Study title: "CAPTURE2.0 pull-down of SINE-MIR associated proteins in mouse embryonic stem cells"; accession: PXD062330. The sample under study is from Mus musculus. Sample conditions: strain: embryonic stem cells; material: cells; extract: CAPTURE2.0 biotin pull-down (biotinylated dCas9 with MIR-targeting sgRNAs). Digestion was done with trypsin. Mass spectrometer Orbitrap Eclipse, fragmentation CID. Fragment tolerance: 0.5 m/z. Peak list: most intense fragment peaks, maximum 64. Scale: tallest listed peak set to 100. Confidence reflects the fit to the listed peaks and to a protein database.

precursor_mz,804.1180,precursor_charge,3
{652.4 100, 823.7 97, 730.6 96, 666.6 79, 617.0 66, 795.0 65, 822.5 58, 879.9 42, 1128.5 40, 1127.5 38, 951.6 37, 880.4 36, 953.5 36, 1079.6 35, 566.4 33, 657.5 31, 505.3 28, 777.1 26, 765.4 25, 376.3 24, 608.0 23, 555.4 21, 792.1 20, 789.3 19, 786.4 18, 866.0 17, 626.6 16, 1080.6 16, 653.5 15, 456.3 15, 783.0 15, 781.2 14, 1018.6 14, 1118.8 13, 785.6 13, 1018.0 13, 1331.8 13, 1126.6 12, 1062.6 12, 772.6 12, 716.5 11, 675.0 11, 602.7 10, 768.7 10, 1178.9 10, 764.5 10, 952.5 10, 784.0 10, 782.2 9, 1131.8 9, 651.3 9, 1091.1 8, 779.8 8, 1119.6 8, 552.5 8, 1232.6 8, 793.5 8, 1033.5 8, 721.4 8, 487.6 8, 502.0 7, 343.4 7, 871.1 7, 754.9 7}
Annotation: 652.4 (y3) | 823.7 (b11++) | 730.6 (b9++) | 666.6 (b8++) | 617.0 (b7++) | 795.0 (b10++) | 822.5 (y5) | 879.9 (b12++) | 951.6 (y6) | 953.5 (b13++) | 1079.6 (y7) | 566.4 (b6++) | 657.5 (b8-H2O++) | 505.3 (y2) | 765.4 (y4) | 376.3 (y1) | 608.0 (b7-H2O++) | 1080.6 (y7 isotope) | 653.5 (y3 isotope) | 1018.0 (b14++) | 1331.8 (b8) | 1062.6 (y7-NH3) | 952.5 (y6 isotope) | 1131.8 (b6) | 1232.6 (b7) | 1033.5 (y14++) | 721.4 (b9-H2O++) | 502.0 (b5++) | 871.1 (b12-H2O++)
Matches:
1. (tmt)-DK(tmt)TAQETVQEGIFEK(tmt) (99%)
Calculated monoisotopic mass: 2409.3360 Da | Error: -1.6 ppm | Matched intensity: 66% | Cleavages seen: 11 of 14 | From protein: M-phase phosphoprotein 8 (Mphosph8, Q3TYA6) | Position in protein: 297-311 | Protein's organism: Mus musculus | Neutral mass: 2409.332 Da | Stretches of unproven order: K2-Q5